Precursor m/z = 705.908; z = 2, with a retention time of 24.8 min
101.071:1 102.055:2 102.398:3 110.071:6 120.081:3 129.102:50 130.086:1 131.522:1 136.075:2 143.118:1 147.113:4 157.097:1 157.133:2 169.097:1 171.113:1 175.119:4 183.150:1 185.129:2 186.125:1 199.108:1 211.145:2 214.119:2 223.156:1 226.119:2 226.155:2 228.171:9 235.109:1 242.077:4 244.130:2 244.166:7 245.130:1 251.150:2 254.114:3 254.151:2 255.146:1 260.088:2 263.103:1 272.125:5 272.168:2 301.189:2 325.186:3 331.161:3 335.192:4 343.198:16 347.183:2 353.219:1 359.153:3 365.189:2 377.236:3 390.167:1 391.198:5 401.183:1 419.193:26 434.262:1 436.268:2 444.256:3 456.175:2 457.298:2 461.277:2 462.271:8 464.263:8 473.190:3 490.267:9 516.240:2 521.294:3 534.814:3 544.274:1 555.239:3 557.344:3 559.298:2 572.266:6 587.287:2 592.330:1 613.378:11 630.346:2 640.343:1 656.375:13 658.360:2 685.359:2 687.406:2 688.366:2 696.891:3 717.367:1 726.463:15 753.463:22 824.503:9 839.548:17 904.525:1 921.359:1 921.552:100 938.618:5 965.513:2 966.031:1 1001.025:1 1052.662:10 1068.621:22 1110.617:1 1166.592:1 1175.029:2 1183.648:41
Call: VKDFPAPVLTAPR, high
Formula: C66H107N17O17 | Bond coverage: 11 of 12 | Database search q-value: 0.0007 | Protein match: tRNA modification GTPase MnmE (mnmE, B2UPK5) | Position in protein: 314-326 | Organism: Akkermansia muciniphila | Precursor neutral mass: 1409.801 Da
Ions assigned: 175.12 is y(1), 272.17 is y(2), 444.26 is y(4), 557.34 is y(5), 753.46 is y(7), 377.24 is y(7)++, 824.50 is y(8), 921.55 is y(9), 461.28 is y(9)++, 1183.65 is y(11), 592.33 is y(11)++, 656.38 is y(12)++, 228.17 is b(2), 343.20 is b(3), 490.27 is b(4), 658.36 is b(6), 1068.62 is b(10), 534.81 is b(10)++, 255.15 is y(2)-NH3, 904.53 is y(9)-NH3, 211.15 is b(2)-NH3, 325.19 is b(3)-H2O, 640.34 is b(6)-H2O, 462.27 is a(4), 169.10 is internal-PA, 235.11 is internal-DF-CO, 244.13 is internal-KD, 245.13 is internal-FP, 263.10 is internal-DF, 391.20 is internal-KDF, 120.08 is imm(F)
Further peaks fit a co-eluting peptide: DSGVNVIIGVRPGK/2 at m/z 705.91, with 147.11 is y(1), 260.09 is b(3), 301.19 is y(3), 572.27 is b(6), 613.38 is y(6), 726.46 is y(7), 839.55 is y(8), 938.62 is y(9), 1052.66 is y(10)

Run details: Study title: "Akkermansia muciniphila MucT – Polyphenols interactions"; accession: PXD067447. The sample comes from Akkermansia muciniphila ATCC BAA-835. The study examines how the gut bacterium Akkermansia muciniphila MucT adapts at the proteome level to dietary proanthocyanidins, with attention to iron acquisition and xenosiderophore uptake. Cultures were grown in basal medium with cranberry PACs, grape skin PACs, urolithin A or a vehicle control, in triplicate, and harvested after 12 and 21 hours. Conditions of this sample: strain: MucT (ATCC BAA-835); material: cells; medium: basal medium; treatment: vehicle control; time: 21 h. Proteins were subjected to digestion with trypsin. Recorded with HCD fragmentation (instrument: Orbitrap Exploris 480).